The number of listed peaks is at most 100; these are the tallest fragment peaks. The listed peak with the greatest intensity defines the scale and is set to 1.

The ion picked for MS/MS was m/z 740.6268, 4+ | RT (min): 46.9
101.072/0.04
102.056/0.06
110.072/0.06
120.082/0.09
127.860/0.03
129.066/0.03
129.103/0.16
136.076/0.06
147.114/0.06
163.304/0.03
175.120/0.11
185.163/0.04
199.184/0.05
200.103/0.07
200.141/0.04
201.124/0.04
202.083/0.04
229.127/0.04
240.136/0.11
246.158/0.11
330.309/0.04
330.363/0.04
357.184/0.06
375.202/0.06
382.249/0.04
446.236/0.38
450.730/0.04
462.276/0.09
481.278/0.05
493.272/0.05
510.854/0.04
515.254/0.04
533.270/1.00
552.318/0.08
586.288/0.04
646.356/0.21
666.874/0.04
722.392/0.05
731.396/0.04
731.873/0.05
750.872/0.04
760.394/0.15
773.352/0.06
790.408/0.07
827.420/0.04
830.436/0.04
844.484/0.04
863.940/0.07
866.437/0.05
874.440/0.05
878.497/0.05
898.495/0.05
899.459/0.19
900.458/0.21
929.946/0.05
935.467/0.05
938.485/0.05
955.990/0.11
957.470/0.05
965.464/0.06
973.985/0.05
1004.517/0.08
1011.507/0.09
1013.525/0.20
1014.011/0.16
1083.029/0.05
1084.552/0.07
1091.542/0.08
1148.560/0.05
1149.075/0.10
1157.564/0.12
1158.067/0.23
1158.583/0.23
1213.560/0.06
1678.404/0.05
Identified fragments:
101.07,Q immonium
102.06,a1
110.07,H immonium
120.08,F immonium
129.07,internal GA
175.12,y1
200.10,internal AQ
201.12,internal LS
202.08,internal SN
229.13,y2-NH3
240.14,b2-H2O
246.16,y2
357.18,y3-H2O
375.20,y3
446.24,y4
450.73,b9^2
481.28,b5-H2O
515.25,y5-H2O
533.27,y5
552.32,b6-H2O
646.36,y6
750.87,y14-NH3^2
760.39,y7
790.41,b15^2
863.94,b16^2
874.44,y16^2
899.46,b17^2
900.46,b9
929.95,y17-NH3^2
955.99,b18^2
965.46,y18-NH3^2
973.99,y18^2
1004.52,b19-H2O^2
1013.53,b10
1084.55,b11
1091.54,b21-H2O^2
1148.56,b22-H2O^2
1149.08,b22-NH3^2
1157.56,b22^2
1158.07,b22^2 iso1
Rank 1: EKLGAASNELAQMVHFALDSSNLSAEAR
Confidence in the match: near certain
Chemical formula: C125H203N37O44S | Cleavages seen: 15 of 27 | Residues whose order the peaks leave open: E1-E9, M13-H15, D19-S21

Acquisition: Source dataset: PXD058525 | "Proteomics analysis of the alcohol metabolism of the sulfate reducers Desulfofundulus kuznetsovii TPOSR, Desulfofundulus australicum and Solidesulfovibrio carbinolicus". Cleavage enzyme: trypsin. These are HCD spectra acquired on Orbitrap Exploris 480.